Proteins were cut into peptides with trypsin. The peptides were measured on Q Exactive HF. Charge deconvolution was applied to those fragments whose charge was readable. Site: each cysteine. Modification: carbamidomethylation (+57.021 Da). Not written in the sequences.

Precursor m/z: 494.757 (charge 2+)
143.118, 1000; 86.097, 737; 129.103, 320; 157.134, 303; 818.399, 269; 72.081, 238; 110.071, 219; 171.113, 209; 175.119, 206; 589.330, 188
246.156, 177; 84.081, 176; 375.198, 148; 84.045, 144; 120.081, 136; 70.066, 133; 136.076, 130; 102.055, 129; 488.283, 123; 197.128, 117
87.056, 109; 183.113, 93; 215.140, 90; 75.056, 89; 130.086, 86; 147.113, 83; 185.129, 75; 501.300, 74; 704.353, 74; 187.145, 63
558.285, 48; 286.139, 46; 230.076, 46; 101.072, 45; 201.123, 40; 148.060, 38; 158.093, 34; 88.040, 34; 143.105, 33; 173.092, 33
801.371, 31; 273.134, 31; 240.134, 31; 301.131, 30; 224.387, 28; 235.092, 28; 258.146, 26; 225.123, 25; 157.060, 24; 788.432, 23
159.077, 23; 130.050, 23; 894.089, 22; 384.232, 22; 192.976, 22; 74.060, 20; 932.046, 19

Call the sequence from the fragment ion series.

With m/z 494.757 and charge 2+, the precursor has a neutral mass of 987.499 Da.

We read the y series from the C-terminus, starting from water plus a proton (19.018):
y1 175.119: +156.101 = R
y2 246.156: +71.037 = A
y3 375.198: +129.042 = E
y4 488.283: +113.085 = L/I
y5 589.330: +101.047 = T
y6 704.353: +115.023 = D
y7 818.399: +114.046 = N
From: last y ion; to: whole peptide (MH+); difference: 170.11 = a gap that fits A + V, or G + L/I (order open)

Sequence with mass gaps: (170.11 Da)NDTLEAR. Read L as L or I.

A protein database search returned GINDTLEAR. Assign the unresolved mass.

Gap 170.11 -> GI (170.106)
Peptide mass: 987.499 Da (calculated).

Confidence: very high, 99%
Matched peaks: a2 = 143.118; immonium L/I = 86.097; y7 = 818.399; b2 = 171.113; y1 = 175.119; y5 = 589.330; y2 = 246.156; y3 = 375.198; immonium E-H2O = 84.045; immonium E = 102.055; y4 = 488.283; int(TL-H2O) = 197.128; immonium N = 87.056; int(TL) = 215.140; y6 = 704.353; int(TL-CO) = 187.145; int(ND) = 230.076; y1-NH3 = 158.093; immonium D = 88.040; y7-NH3 = 801.371; immonium T = 74.060